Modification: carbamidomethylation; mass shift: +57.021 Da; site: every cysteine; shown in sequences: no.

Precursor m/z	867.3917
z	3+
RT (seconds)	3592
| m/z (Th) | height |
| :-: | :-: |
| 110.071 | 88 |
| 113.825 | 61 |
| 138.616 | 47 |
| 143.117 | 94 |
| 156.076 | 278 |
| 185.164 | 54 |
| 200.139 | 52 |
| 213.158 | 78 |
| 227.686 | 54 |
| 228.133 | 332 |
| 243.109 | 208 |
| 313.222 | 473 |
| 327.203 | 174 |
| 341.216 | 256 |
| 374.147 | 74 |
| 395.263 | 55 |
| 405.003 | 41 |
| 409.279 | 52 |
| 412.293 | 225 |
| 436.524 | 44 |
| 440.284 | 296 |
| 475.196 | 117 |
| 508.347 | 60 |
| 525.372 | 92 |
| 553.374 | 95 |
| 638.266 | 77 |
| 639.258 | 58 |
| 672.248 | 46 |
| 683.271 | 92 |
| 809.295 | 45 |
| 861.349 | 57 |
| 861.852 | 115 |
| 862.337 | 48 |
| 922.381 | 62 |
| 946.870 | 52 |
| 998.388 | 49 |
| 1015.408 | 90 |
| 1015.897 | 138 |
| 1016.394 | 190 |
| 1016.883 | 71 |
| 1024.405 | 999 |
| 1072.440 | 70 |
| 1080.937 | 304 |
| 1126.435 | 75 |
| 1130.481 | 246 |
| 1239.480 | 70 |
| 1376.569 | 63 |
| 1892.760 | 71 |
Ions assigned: 156.076 is y1 +H | 243.109 is y2 +S | 374.147 is y3 +M | 475.196 is y4 +T | 638.266 is y5 +Y | 1126.435 is y9 | 1376.569 is y11 +HL | 861.349 is y14 2+ +GQC | 1024.405 is y17 2+ +PND | 1080.937 is y18 2+ +L | 1130.481 is y19 2+ +V | 228.133 is b3 +LGG | 341.216 is b4 +I | 440.284 is b5 +V | 553.374 is b6 +L | 1015.408 is y17-H2O 2+ | 1015.897 is y17-NH3 2+ | 1072.440 is y18-NH3 2+ | 143.117 is a2 | 200.139 is a3 | 313.222 is a4 | 412.293 is a5 | 525.372 is a6 | 185.164 is internal IV-CO | 213.158 is internal IV | 327.203 is internal GGIV | 110.071 is imm(H) | 861.852 is y14 2+ 13C | 1016.394 is y17-NH3 2+ 13C
Best candidate: LGGIVLPNDGQCHLENNMYTMSH (confidence 99%)
Mods: only the fixed ones; Precursor mass error: -3.3 ppm; Share of listed intensity explained: 83%; Cleavages seen: 12 of 22; Taxon: Homo sapiens; Measured neutral mass: 2599.153 Da; Specificity: one end was not made by the enzyme; Order not fixed by the main ion series: L1-G3, P7-D9, G10-C12, H13-L14, E15-M18

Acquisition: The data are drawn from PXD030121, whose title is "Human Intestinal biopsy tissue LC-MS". Origin (species): Homo sapiens. Recorded for this sample: material: colon biopsy tissue; clinical group: severe ulcerative colitis; treatment: none (no infliximab history). Cleavage enzyme: trypsin. MS2 spectra: HCD, acquired on Orbitrap Exploris 480.